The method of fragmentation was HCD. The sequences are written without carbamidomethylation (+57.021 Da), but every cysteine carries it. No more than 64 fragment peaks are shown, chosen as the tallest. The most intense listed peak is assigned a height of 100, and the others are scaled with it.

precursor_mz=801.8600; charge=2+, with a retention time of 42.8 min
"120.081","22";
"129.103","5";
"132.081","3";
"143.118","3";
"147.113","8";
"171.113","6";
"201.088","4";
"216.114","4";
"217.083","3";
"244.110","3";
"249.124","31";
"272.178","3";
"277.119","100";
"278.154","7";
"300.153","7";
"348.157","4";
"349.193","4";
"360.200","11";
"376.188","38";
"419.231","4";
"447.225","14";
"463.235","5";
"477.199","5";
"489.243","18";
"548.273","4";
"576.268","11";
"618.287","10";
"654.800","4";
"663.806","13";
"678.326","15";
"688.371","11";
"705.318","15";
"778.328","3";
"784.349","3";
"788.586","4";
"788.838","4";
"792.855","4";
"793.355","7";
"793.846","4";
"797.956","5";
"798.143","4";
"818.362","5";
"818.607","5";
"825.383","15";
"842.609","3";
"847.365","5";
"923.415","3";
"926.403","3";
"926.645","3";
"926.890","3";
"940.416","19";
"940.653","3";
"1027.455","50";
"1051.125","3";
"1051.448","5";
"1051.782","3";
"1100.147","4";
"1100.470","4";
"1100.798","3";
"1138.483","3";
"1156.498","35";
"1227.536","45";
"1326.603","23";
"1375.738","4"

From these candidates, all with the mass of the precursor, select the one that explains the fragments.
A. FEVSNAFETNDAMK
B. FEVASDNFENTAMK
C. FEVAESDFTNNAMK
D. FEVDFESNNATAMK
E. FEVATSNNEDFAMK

Option: C; peptide: FEVAESDFTNNAMK. Number of matched b and y ions: 8 for A, 10 for B, 16 for C, 8 for D and 11 for E.

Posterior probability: 99%
Peak labels: 120.081 F immonium, 129.103 y1-H2O, 143.118 internal VA-CO, 147.113 y1, 171.113 internal VA, 201.088 internal AE, 217.083 internal ES, 249.124 a2, 277.119 b2, 278.154 y2, 349.193 y3, 376.188 b3, 419.231 a4, 447.225 b4, 463.235 y4, 548.273 a5, 576.268 b5, 654.800 y12-H2O^2, 663.806 y12^2, 678.326 y6, 778.328 b7, 792.855 prec-H2O^2, 793.355 prec-NH3^2, 940.416 y8, 1027.455 y9, 1138.483 y10-H2O, 1156.498 y10, 1227.536 y11, 1326.603 y12